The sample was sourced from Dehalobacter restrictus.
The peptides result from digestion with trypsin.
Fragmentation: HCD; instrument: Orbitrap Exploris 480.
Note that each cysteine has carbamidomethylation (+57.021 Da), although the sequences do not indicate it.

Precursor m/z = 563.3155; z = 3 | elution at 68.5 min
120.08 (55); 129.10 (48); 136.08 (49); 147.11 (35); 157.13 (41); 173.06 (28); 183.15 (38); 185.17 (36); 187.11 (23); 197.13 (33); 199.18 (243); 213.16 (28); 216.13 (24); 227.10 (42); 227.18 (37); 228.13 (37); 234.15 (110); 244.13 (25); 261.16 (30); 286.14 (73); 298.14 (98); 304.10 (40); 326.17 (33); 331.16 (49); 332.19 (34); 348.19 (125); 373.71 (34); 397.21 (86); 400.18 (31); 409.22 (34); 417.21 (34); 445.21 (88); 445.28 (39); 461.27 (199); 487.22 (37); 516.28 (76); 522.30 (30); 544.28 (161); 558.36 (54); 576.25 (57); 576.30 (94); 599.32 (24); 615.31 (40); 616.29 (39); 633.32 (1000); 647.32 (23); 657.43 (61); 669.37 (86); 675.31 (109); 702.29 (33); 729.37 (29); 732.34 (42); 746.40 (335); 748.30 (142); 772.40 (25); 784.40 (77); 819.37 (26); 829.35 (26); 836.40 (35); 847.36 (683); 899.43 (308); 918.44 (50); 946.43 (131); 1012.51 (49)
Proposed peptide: ALQSYEEPIVLIAGGK (0.90)
PTMs: none; Matched intensity: 8%; Cleavages seen: 6 of 15; Source protein: UDP-N-acetylmuramoylalanine--D-glutamate ligase (murD, A0A857DK51); Organism: Dehalobacter restrictus; Observed mass: 1686.925 Da; Residues the ladder does not order: A1-I9
Peak identities: 129.10 y1-H2O, 136.08 Imm-Y, 147.11 y1, 157.13 a2, 187.11 y2-NH3, 244.13 y3-NH3, 261.16 y3, 332.19 y4, 445.28 y5, 558.36 y6, 657.43 y7
Looks chimeric with: LIDDFIFSR, charge 2, m/z 563.30; its peaks: 227.18 b2, 409.22 y3, 522.30 y4, 669.37 y5, 784.40 y6, 899.43 y7, 1012.51 y8